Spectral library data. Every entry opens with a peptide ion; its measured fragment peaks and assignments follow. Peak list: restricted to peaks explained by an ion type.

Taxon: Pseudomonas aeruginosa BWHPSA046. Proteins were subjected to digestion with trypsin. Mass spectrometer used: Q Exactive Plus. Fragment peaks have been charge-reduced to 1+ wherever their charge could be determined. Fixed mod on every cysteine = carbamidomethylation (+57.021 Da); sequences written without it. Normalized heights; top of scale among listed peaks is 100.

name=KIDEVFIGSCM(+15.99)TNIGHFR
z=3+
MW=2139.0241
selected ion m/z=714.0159
M/Z       Height    Ion
=============================
175.1194  51        y1
322.1880  37        y2
344.1454  16        internal DEV
459.2434  11        y3
491.2132  20        internal DEVF
516.2690  100       y4
585.3242  12        b5
629.3499  25        y5
648.2882  18        y11 2+
704.8349  16        y12 2+
732.3957  53        b6
743.3983  48        y6
827.4169  16        y7-NH3
844.4520  64        y7
845.4786  61        b7
902.5060  12        b8
1231.5601 30        y11-CH4SO
1295.5703 41        y11
Assignment confidence: very high, 99%

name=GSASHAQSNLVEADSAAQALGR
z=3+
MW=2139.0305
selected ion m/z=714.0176
M/Z       Height    Ion
=============================
158.0929  7         y1-NH3
175.1192  100       y1
200.1037  5         internal AQ
201.1230  11        internal VE-CO
229.1166  5         internal VE
232.1407  18        y2
345.2249  15        y3
416.2612  5         y4
468.7129  5         b10-NH3 2+
477.2289  13        b10 2+
518.2493  6         b11-NH3 2+
544.3196  10        y5
615.3608  40        y6
686.3988  16        y7
773.4251  38        y8
840.3622  11        b9
888.4489  30        y9
925.4510  18        a10
953.4435  31        b10
954.4615  12        y19-NH3 2+
959.4867  34        y10
1088.5326 39        y11
1187.5946 12        y12
Assignment confidence: very high, 99%